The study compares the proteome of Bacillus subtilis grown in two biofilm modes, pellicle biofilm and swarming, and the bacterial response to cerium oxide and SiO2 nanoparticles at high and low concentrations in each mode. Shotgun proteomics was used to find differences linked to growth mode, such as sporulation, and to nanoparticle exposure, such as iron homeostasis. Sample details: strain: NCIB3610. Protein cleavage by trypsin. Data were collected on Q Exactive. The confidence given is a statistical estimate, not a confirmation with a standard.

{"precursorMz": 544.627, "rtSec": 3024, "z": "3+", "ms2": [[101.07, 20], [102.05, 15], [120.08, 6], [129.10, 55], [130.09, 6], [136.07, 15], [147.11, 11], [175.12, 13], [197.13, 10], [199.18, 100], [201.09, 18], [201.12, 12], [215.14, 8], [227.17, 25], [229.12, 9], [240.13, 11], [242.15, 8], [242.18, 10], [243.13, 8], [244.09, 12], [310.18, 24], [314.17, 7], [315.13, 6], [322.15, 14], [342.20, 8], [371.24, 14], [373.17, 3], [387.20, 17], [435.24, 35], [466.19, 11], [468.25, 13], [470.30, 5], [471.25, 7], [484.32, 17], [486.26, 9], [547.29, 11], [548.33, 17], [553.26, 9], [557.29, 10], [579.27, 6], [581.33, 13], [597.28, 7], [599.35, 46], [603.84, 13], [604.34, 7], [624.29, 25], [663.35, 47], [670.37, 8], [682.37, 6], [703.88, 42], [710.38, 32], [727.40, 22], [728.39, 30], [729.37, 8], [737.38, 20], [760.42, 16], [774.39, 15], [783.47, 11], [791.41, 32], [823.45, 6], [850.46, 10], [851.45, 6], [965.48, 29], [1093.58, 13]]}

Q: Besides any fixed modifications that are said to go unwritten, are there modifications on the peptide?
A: Yes. Modification list: oxidation on M12.

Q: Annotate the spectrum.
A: 175.12 [y(1) +R] | 322.15 [y(2) +M(ox)] | 435.24 [y(3) +I] | 548.33 [y(4) +L] | 663.35 [y(5) +D] | 791.41 [y(6) +Q] | 373.17 [b(3) +EKD] | 486.26 [b(4) +L] | 728.39 [b(6) +LE] | 729.37 [b(12)++] | 371.24 [y(3)-CH4SO] | 484.32 [y(4)-CH4SO] | 599.35 [y(5)-CH4SO] | 774.39 [y(6)-NH3] | 387.20 [y(6)-H2O++] | 240.13 [b(2)-H2O] | 468.25 [b(4)-H2O] | 581.33 [b(5)-H2O] | 710.38 [b(6)-H2O] | 823.45 [b(7)-H2O] | 102.05 [a(1)] | 470.30 [KDLL internal] | 471.25 [DLLE internal] | 101.07 [imm Q]

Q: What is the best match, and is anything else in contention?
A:
1. EKDLLEIQDLIM(ox)R	high, 99%